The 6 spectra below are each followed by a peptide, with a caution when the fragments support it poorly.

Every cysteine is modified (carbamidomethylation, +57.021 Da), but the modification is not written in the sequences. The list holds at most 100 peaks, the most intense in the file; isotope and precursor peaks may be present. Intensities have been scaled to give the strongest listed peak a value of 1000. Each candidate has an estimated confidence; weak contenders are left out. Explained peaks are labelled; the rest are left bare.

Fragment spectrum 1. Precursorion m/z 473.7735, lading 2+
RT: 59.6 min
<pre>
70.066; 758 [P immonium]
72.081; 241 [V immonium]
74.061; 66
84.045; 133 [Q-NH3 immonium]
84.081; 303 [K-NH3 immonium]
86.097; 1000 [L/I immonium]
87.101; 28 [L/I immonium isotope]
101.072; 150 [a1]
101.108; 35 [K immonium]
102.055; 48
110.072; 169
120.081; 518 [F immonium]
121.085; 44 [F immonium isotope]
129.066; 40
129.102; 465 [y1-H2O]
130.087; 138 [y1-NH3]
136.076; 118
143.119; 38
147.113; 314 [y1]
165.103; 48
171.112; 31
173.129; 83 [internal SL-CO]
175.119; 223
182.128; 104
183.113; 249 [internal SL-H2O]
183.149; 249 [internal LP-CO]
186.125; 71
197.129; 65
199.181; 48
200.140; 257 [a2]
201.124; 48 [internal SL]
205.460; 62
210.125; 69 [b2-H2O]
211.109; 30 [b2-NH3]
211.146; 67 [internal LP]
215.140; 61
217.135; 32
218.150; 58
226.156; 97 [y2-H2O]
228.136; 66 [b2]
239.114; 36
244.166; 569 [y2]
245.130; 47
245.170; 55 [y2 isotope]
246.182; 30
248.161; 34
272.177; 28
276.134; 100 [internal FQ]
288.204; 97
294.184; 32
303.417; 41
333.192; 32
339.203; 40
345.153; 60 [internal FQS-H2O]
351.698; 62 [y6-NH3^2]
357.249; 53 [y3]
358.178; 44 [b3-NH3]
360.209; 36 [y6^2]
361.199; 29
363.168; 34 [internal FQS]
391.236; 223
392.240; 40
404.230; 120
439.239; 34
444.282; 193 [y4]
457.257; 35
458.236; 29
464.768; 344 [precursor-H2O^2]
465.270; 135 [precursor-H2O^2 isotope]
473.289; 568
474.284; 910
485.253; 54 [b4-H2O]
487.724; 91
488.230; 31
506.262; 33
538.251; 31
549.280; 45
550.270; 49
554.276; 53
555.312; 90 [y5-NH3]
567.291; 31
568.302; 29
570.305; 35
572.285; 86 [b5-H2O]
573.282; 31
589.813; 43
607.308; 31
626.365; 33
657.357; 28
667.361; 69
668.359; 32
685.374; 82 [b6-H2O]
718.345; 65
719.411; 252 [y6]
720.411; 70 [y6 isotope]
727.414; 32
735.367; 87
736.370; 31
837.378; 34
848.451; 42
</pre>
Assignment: QVFQSLPK
Posterior probability: 0.80
Also possible: other - 0.20
Precursor neutral mass: 945.532 Da

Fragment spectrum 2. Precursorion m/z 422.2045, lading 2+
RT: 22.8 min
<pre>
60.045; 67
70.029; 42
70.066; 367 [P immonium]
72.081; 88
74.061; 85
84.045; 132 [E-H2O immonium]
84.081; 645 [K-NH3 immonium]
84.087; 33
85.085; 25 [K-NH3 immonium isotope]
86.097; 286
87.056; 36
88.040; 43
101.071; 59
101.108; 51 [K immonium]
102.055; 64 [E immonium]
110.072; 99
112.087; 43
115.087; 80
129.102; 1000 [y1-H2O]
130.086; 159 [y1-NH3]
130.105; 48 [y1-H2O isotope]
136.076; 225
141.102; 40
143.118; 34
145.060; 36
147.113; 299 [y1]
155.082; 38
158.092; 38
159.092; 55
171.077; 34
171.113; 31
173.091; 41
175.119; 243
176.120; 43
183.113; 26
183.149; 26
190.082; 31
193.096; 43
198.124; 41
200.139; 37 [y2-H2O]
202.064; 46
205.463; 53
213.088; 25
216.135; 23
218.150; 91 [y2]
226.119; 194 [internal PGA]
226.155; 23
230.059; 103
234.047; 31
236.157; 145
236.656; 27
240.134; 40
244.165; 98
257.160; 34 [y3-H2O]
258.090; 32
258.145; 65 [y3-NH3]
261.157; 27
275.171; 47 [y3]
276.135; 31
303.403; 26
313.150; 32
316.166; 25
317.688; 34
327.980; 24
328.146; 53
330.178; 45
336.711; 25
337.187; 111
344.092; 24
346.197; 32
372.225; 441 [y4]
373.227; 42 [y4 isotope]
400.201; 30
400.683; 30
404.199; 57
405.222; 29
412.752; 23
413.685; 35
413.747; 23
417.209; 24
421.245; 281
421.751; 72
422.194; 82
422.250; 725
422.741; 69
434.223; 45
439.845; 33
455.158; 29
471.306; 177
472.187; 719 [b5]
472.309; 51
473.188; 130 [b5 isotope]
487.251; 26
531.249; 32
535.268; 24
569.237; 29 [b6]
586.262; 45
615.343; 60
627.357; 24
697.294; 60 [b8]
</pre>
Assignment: GMPGEPGAK
Posterior probability: 0.25
Also possible: other - 0.75
Precursor neutral mass: 842.394 Da

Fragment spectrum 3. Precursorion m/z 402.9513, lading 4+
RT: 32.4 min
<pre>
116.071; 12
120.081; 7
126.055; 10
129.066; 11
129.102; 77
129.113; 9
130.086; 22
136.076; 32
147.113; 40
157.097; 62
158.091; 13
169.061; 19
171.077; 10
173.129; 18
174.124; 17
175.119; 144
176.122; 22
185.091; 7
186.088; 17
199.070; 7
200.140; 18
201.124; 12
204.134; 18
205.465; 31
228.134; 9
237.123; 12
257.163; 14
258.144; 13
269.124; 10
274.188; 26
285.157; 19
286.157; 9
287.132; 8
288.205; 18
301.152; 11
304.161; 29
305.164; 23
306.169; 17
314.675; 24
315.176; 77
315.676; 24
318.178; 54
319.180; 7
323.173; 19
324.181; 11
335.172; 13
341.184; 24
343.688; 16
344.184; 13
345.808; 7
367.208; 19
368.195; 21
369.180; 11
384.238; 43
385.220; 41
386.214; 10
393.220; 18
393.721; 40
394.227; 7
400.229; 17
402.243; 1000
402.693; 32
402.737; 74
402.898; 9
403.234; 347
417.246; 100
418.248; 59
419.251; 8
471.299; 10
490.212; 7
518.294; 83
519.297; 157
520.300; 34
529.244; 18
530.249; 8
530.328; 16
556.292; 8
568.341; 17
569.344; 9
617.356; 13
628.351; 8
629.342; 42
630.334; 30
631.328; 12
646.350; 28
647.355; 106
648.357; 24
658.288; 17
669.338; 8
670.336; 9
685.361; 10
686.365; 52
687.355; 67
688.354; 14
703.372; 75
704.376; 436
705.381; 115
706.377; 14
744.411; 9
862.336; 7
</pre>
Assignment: no peptide assigned
Precursor neutral mass: 1607.776 Da

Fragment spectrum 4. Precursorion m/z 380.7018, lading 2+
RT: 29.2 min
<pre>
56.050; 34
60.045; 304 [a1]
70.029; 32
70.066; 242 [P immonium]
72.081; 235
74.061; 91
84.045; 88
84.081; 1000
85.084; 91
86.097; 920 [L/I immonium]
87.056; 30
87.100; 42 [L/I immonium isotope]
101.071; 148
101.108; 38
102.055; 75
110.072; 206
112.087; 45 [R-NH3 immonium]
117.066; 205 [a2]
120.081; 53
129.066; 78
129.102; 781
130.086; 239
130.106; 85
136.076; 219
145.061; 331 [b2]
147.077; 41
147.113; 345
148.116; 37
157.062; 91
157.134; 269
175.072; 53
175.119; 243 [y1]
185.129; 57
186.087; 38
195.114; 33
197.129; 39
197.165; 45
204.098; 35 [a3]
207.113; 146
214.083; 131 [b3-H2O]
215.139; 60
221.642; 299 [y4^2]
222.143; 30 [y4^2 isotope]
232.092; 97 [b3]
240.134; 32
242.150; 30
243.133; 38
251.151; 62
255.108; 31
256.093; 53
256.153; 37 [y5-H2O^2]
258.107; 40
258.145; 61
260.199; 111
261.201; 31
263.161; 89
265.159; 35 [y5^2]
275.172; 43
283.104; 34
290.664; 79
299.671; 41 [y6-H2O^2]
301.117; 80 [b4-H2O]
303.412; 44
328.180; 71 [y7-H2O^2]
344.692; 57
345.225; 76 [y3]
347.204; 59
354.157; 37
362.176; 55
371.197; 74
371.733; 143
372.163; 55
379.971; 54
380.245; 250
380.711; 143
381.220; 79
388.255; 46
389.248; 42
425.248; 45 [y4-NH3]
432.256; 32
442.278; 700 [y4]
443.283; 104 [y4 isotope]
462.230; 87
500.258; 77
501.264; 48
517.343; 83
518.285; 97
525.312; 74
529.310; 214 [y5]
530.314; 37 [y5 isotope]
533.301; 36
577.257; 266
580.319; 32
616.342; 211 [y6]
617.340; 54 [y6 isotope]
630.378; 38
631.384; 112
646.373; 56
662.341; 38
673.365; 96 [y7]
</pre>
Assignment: SGSSPGLR
Posterior probability: 0.85
Also possible: other - 0.15
Theoretical neutral mass: 759.3875 Da
Error: +2.0 ppm
Taxon: Homo sapiens
Precursor neutral mass: 759.389 Da
Order not fixed by the main ion series: G6-L7

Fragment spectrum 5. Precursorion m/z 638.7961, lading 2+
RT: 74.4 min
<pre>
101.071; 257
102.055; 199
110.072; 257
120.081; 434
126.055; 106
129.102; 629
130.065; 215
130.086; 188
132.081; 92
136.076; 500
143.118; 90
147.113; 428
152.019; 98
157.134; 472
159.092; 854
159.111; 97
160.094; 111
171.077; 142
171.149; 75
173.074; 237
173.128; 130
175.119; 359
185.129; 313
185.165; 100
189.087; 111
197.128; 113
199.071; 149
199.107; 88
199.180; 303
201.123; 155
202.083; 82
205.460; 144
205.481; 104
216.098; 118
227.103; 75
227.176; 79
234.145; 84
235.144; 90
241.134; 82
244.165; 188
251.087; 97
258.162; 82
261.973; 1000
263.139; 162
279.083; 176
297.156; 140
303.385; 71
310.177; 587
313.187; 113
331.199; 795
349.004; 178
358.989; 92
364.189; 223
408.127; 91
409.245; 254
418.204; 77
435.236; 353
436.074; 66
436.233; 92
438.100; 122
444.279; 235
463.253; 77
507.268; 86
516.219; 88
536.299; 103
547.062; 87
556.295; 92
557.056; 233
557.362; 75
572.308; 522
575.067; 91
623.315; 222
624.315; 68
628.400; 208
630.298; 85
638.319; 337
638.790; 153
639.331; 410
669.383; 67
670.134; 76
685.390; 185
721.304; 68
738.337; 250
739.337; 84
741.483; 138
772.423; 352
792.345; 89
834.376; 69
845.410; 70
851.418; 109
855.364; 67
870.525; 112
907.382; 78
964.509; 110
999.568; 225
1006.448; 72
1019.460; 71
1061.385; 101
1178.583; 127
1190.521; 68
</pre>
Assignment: unidentified
Precursor neutral mass: 1275.578 Da

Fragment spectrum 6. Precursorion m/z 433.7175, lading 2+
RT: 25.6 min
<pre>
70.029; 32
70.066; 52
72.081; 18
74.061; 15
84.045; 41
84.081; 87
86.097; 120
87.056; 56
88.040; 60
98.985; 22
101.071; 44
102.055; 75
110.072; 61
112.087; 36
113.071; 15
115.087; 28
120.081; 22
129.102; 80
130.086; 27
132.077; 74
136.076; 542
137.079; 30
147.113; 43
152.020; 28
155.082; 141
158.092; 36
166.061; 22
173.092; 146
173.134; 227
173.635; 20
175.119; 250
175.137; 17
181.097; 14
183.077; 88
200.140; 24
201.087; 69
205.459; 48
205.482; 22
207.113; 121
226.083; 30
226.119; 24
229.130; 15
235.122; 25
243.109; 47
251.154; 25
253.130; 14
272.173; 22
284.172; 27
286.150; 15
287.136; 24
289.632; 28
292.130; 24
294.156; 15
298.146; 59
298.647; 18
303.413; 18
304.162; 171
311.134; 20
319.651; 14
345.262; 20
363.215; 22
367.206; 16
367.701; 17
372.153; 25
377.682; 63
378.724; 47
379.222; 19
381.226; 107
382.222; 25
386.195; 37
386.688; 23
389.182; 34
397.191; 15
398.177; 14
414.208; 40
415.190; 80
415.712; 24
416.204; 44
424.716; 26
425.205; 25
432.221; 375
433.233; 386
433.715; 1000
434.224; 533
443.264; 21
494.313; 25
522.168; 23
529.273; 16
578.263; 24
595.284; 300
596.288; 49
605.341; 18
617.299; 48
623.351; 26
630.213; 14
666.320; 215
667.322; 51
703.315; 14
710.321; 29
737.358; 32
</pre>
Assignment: not identified
Precursor neutral mass: 865.420 Da

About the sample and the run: The biological material was derived from Homo sapiens. Proteins were proteolysed with trypsin. Recorded with HCD fragmentation (instrument: Q Exactive HF).